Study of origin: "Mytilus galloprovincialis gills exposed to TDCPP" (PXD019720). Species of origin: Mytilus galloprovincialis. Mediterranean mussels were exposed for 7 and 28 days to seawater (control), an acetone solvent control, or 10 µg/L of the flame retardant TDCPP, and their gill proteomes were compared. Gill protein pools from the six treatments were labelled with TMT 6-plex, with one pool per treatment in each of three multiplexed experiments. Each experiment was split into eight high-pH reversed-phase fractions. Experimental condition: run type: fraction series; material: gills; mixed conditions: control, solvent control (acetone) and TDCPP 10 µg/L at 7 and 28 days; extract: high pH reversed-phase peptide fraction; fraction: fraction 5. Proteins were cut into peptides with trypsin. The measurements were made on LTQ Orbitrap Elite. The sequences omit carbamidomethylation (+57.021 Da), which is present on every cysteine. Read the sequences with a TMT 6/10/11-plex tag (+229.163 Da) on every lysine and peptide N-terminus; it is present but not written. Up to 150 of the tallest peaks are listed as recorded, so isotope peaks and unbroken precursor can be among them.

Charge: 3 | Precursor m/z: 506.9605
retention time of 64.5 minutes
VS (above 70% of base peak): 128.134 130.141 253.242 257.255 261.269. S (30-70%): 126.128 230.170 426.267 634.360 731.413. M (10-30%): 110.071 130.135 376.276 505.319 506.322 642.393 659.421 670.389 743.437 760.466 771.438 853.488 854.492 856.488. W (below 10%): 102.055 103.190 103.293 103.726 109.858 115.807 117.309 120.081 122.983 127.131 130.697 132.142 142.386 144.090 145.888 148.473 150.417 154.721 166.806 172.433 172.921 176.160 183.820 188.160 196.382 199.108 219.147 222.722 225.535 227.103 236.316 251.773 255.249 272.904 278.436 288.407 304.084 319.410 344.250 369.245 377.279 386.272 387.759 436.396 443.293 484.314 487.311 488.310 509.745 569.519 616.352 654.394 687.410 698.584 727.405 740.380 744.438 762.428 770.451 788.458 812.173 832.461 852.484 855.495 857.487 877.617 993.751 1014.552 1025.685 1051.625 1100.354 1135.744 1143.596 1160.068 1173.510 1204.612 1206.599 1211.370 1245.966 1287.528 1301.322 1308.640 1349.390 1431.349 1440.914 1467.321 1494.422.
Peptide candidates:
1. RGPFTPEEK [very strong]
Mods: only the fixed ones
Chemical formula: C63[13C]8H113N15[15N]2O19
Precursor error: -0.7 ppm
Order taken from the database: P3-F4
Assigned peaks: 102.055 is imm. E; 120.081 is imm. F; 126.128 is reporter ion; 127.131 is reporter ion; 128.134 is reporter ion; 130.135 is reporter ion; 130.141 is reporter ion; 230.170 is cleaved tag; 376.276 is y1; 377.279 is y1 13C; 386.272 is b1; 426.267 is b2-NH3; 443.293 is b2; 487.311 is y2-H2O; 488.310 is y2-H2O 13C; 505.319 is y2; 506.322 is y2 13C; 616.352 is y3-H2O; 634.360 is y3; 659.421 is a4; 670.389 is b4-NH3; 687.410 is b4; 731.413 is y4; 760.466 is a5; 770.451 is b5-H2O; 771.438 is b5-NH3; 788.458 is b5; 832.461 is y5; 1014.552 is b7; 1143.596 is b8